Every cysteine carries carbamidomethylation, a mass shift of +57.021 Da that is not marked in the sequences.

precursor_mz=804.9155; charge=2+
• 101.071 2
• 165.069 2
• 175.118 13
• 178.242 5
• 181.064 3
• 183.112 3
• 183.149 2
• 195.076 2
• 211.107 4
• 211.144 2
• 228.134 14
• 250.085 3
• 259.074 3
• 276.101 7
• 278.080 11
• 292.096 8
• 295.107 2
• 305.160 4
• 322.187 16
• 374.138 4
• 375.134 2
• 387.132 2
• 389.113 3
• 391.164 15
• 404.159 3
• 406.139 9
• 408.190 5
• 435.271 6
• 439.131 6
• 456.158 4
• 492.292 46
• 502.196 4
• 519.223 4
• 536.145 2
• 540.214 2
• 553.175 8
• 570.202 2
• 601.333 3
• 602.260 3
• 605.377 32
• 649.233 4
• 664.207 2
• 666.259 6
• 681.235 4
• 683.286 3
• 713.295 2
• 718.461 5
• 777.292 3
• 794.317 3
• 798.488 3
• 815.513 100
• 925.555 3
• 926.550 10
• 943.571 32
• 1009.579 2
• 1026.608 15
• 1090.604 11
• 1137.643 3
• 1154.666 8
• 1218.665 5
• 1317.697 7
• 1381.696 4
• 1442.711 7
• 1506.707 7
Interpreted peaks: 175.118 = y1, 322.187 = y2, 435.271 = y3, 492.292 = y4, 605.377 = y5, 718.461 = y6, 815.513 = y7, 943.571 = y8, 1090.604 = y9, 1218.665 = y10, 1381.696 = y11, 228.134 = b2, 391.164 = b3, 519.223 = b4, 666.259 = b5, 794.317 = b6, 305.160 = y2-NH3, 798.488 = y7-NH3, 926.550 = y8-NH3, 1026.608 = y9-CH4SO, 1154.666 = y10-CH4SO, 1317.697 = y11-CH4SO, 211.107 = b2-NH3, 374.138 = b3-NH3, 502.196 = b4-NH3, 602.260 = b5-CH4SO, 649.233 = b5-NH3, 777.292 = b6-NH3, 183.149 = int(PI-CO), 211.144 = int(PI), 250.085 = int(NM(+31.99)-CO), 276.101 = int(QM(+15.99)), 278.080 = int(NM(+31.99)), 292.096 = int(M(+31.99)Q), 404.159 = int(QM(+15.99)Q), 406.139 = int(NM(+31.99)Q), 439.131 = int(M(+31.99)QM(+15.99)), 553.175 = int(NM(+31.99)QM(+15.99)), 101.071 = imm. Q
Candidate: INM(+31.99)QM(+15.99)QPILGLFR, high
PTMs: dioxidation on M3 and oxidation on M5
Chemical formula: C70H117N19O20S2
Calculated mass: 1607.8164 Da
Error: +0.0 ppm
Share of listed intensity explained: 85%
Cleavages seen: 11 of 12
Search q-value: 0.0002
Neutral mass: 1607.816 Da
Order not fixed by the main ion series: I1-N2

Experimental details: The sample comes from Prevotella intermedia ATCC 25611 = DSM 20706. Experimental condition: strain: ATCC 25611; medium: brain-heart infusion and tryptic soy broth with hemin, vitamin K and cysteine; time: 24 h growth. Digest: trypsin. Which instrument? Orbitrap Fusion Lumos.